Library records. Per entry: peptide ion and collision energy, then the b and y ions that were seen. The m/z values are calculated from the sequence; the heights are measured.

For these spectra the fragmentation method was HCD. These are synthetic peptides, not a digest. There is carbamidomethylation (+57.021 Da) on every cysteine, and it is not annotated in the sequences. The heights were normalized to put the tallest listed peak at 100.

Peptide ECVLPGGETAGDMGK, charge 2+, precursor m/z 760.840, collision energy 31
```text
1019.446 100% y(11)
389.149 54% b(3)
290.081 47% b(2)
510.227 13% y(11) 2+
922.393 11% y(10)
1132.530 10% y(12)
507.223 9% y(5)
679.308 7% y(7)
147.113 6% y(1)
1231.599 6% y(13)
335.175 6% y(3)
204.134 6% y(2)
865.372 5% y(9)
578.260 5% y(6)
502.233 5% b(4)
566.769 3% y(12) 2+
450.202 1% y(4)
808.351 1% y(8)
713.329 1% b(7)
656.307 1% b(6)
599.286 1% b(5)
842.371 1% b(8)
```

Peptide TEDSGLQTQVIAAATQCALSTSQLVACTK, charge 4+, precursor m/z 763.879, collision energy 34
```text
479.228 100% y(4)
1094.551 91% y(10)
578.297 60% y(5)
408.191 54% y(3)
691.381 52% y(6)
906.471 51% y(8)
1059.495 46% b(10)
1007.519 44% y(9)
231.098 40% b(2)
960.427 40% b(9)
1207.635 37% y(11)
1161.593 35% y(22) 2+
1278.672 31% y(12)
248.160 27% y(2)
603.262 27% b(6)
147.113 26% y(1)
731.321 24% b(7)
819.439 17% y(7)
1438.703 15% y(13)
346.124 15% b(3)
1172.579 11% b(11)
490.178 9% b(5)
832.368 9% b(8)
1566.761 7% y(14)
1614.797 7% b(16)
```

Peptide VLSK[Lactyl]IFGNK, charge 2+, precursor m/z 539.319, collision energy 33
```text
865.478 100% y(7)
465.246 42% y(4)
578.330 29% y(5)
213.160 24% b(2)
978.562 21% y(8)
318.177 20% y(3)
147.113 16% y(1)
778.446 13% y(6)
261.156 7% y(2)
300.192 3% b(3)
433.243 2% y(7) 2+
489.785 2% y(8) 2+
500.308 2% b(4)
233.126 1% y(4) 2+
```

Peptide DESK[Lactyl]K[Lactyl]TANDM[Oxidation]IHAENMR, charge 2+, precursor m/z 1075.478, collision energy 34
```text
757.341 100% y(6)
620.282 96% y(5)
953.443 50% y(15) 2+
549.245 48% y(4)
420.202 37% y(3)
245.077 35% b(2)
1418.615 35% y(12)
175.119 33% y(1)
870.425 29% y(7)
1246.530 18% y(10)
1017.460 17% y(8)
1317.567 17% y(11)
306.159 15% y(2)
1132.487 13% y(9)
532.225 13% b(4)
732.341 8% b(5)
1618.731 8% y(13)
833.389 8% b(6)
1133.496 7% b(9)
332.109 6% b(3)
1018.469 6% b(8)
709.811 6% y(12) 2+
1601.711 5% b(13)
659.287 5% y(11) 2+
697.311 4% b(11) 2+
```

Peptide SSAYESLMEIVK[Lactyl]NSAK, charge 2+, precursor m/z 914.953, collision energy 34
```text
1091.577 100% y(9)
619.341 82% y(5)
1291.693 73% y(11)
718.409 65% y(6)
960.536 63% y(8)
419.225 53% y(4)
831.493 44% y(7)
246.108 40% b(3)
1204.661 36% y(10)
1420.735 36% y(12)
305.182 21% y(3)
147.113 13% y(1)
409.172 12% b(4)
218.150 9% y(2)
175.071 8% b(2)
538.214 8% b(5)
1583.799 7% y(13)
738.330 5% b(7)
625.246 4% b(6)
869.371 4% b(8)
998.414 3% b(9)
1654.836 2% y(14)
546.292 2% y(9) 2+
```

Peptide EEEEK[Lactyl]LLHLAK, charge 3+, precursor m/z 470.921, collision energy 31
```text
147.113 100% y(1)
447.792 99% y(7) 2+
468.293 75% y(4)
581.377 71% y(5)
694.461 54% y(6)
218.150 53% y(2)
331.234 51% y(3)
347.734 43% y(6) 2+
259.092 28% b(2)
512.313 23% y(8) 2+
234.650 18% y(4) 2+
894.577 15% y(7)
576.835 12% y(9) 2+
291.192 7% y(5) 2+
540.764 5% b(8) 2+
166.121 2% y(3) 2+
388.135 1% b(3)
```

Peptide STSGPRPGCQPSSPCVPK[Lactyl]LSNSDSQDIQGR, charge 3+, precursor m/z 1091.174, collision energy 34
```text
1616.787 100% y(14)
1206.535 66% y(11)
808.897 54% y(14) 2+
175.119 49% y(1)
1319.619 46% y(12)
473.283 39% y(4)
803.401 34% y(7)
1005.460 29% y(9)
586.294 25% b(6)
1519.735 21% y(13)
716.369 17% y(6)
232.140 15% y(2)
```

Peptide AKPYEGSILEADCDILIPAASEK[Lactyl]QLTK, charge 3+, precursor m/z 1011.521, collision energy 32
```text
1144.621 100% y(10)
572.814 40% y(10) 2+
1257.705 12% y(11)
976.531 11% y(8)
1047.568 9% y(9)
959.520 9% b(9)
589.298 9% b(5)
200.139 8% b(2)
453.251 6% y(7) 2+
846.436 5% b(8)
689.419 5% y(5)
1274.626 5% b(12)
1159.599 5% b(11)
905.494 4% y(7)
1088.562 4% b(10)
629.356 4% y(11) 2+
361.245 4% y(3)
637.817 3% b(12) 2+
460.255 3% b(4)
973.001 3% y(17) 2+
818.462 2% y(6)
489.303 2% y(4)
147.113 2% y(1)
1481.260 2% y(26) 2+
646.320 2% b(6)
1370.789 2% y(12)
944.972 1% b(17) 2+
1108.051 1% b(21) 2+
1483.873 1% y(13)
1417.212 1% y(25) 2+
1094.064 1% y(19) 2+
248.160 1% y(2)
295.153 1% b(5) 2+
```

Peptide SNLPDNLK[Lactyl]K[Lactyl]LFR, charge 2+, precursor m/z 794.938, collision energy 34
```text
1274.710 100% y(9)
202.082 68% b(2)
175.119 64% y(1)
1177.658 26% y(8)
835.504 24% y(5)
1062.631 19% y(7)
637.859 19% y(9) 2+
948.588 15% y(6)
315.166 14% b(3)
322.187 12% y(2)
635.388 11% y(4)
435.271 11% y(3)
694.401 9% y(10) 2+
```

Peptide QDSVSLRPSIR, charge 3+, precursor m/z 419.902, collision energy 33
```text
414.756 100% y(7) 2+
507.806 45% y(9) 2+
472.288 35% y(4)
175.119 34% y(1)
464.290 23% y(8) 2+
565.320 22% y(10) 2+
371.240 13% y(6) 2+
314.698 4% y(5) 2+
375.235 4% y(3)
288.203 2% y(2)
236.648 2% y(4) 2+
244.093 2% b(2)
542.293 1% b(10) 2+
828.505 1% y(7)
331.125 1% b(3)
```